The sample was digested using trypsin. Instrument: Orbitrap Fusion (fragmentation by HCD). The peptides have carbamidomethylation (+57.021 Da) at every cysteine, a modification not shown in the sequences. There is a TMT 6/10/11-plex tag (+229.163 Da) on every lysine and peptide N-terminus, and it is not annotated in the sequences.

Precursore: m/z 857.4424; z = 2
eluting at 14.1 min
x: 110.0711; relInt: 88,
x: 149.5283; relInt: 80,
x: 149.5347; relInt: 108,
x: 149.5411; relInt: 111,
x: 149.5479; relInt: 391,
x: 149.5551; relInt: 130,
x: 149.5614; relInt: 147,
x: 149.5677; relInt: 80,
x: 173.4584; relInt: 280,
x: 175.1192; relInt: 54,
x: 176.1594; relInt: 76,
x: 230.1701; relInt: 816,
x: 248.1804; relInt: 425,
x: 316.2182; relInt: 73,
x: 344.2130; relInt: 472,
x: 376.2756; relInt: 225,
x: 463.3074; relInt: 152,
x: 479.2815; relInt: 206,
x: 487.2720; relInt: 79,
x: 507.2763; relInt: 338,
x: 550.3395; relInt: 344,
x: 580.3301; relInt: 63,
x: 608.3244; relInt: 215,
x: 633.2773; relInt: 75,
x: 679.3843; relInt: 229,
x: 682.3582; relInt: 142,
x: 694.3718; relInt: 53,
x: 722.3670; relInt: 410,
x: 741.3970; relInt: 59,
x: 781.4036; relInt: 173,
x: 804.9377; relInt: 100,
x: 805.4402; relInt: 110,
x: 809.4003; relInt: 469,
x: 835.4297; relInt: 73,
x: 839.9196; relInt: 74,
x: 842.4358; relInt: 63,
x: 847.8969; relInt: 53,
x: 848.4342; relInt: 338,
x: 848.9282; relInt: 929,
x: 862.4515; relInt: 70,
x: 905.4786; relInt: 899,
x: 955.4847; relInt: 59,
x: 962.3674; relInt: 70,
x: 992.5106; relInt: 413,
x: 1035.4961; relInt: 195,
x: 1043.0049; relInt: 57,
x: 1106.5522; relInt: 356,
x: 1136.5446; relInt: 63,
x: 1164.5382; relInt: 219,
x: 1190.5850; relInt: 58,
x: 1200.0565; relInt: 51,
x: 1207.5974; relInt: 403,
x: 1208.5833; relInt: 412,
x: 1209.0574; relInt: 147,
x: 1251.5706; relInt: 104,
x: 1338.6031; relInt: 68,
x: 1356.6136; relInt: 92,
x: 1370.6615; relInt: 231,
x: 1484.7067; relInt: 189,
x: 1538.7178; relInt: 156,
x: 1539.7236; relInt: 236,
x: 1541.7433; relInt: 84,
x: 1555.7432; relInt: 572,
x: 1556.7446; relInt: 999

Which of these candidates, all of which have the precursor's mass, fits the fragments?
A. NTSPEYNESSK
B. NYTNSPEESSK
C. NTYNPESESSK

Option B: NYTNSPEESSK.

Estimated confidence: 0.99
Ions assigned:
230.1701  tag ion
316.2182  a1
344.2130  b1
376.2756  y1
463.3074  y2
479.2815  a2
507.2763  b2
550.3395  y3
580.3301  a3
608.3244  b3
679.3843  y4
694.3718  a4
722.3670  b4
781.4036  a5
809.4003  b5
848.4342  parent-H2O^2
848.9282  parent-NH3^2
905.4786  y6
992.5106  y7
1035.4961  b7
1106.5522  y8
1136.5446  a8
1164.5382  b8
1190.5850  y9-NH3
1207.5974  y9
1251.5706  b9
1338.6031  b10
1370.6615  y10